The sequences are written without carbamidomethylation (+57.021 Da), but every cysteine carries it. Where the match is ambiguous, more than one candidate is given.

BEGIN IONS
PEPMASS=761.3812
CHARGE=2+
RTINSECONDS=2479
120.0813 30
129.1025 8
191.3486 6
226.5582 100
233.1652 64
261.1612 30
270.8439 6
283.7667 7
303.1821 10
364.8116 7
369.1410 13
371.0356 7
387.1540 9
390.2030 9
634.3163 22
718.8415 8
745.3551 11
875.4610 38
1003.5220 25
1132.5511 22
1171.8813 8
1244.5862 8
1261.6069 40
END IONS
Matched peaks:
y2	303.1821
y5	634.3163
y7	875.4610
y8	1003.5220
y9	1132.5511
y10	1261.6069
b2	261.1612
b3	390.2030
y6-NH3	745.3551
y10-NH3	1244.5862
a2	233.1652
int(EEQ-H2O)	369.1410
int(EEQ)	387.1540
Imm-F	120.0813
Interpretation: FIEEQLQTTEQR - 99%
Mods: none
Elemental formula: C65H104N18O24
Monoisotopic mass: 1520.7471 Da
Matched intensity: 68%
Bonds covered: 6 of 11
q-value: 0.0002
Order not fixed by the main ion series: F1-I2, L6-Q7, T8-E10, Q11-R12

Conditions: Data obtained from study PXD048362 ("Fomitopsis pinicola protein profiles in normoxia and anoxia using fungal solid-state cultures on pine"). This sample is of Fomitopsis pinicola origin. enzyme=trypsin. MS instrument: Orbitrap Exploris 480.